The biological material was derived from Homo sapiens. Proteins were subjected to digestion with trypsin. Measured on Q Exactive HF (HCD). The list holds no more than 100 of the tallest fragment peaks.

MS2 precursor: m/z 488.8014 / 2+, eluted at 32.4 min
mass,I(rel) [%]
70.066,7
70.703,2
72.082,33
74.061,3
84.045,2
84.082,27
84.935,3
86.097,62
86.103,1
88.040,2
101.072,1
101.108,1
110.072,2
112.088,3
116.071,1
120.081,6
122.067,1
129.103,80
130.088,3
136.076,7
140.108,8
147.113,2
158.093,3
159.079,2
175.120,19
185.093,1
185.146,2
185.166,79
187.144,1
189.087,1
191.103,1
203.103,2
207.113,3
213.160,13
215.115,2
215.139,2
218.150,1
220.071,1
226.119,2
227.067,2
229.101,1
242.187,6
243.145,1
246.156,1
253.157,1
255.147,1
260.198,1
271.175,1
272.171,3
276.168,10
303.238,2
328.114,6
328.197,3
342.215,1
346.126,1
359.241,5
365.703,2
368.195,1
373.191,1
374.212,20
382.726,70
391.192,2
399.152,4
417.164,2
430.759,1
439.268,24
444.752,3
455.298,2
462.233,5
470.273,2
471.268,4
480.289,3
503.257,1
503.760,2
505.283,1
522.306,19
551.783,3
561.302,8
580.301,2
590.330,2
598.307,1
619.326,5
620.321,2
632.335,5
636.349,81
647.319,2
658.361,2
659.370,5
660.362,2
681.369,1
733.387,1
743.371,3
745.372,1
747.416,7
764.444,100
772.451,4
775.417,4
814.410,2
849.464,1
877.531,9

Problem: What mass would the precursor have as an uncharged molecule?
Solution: The calculation (m/z − 1.00728) × 2 returns 975.588 Da.

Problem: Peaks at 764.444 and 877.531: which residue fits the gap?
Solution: Peak-to-peak difference 113.087; matches leucine or isoleucine (L/I), residue mass 113.084.

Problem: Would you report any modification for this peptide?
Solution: Yes, it has propionylation on K6.

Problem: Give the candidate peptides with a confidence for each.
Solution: {"VIKNYK[+56.0262]R": "90%"}

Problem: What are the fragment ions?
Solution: 764.444 is y5, 636.349 is y4, 185.166 is a2, 382.726 is y5 2+, 86.097 is L/I immonium, 72.082 is V immonium, 84.082 is K-NH3 immonium, 439.268 is y6 2+, 374.212 is y5-NH3 2+, 175.120 is y1, 522.306 is y3, 213.160 is b2, 877.531 is y6, 136.076 is Y immonium, 747.416 is y5-NH3, 242.187 is internal-IK, 619.326 is y4-NH3, 359.241 is y2, 462.233 is internal-NYK[+56.0262], 158.093 is y1-NH3, 480.289 is precursor-NH3 2+, 112.088 is R-NH3 immonium, 455.298 is b4, 590.330 is internal-KNYK[+56.0262], 101.108 is K immonium, 430.759 is y6-NH3 2+, 505.283 is y3-NH3, 342.215 is y2-NH3, 243.145 is internal-KN

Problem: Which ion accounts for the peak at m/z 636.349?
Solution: m/z 636.349 = y4; the last 4 residues (NYKR), charge 1+.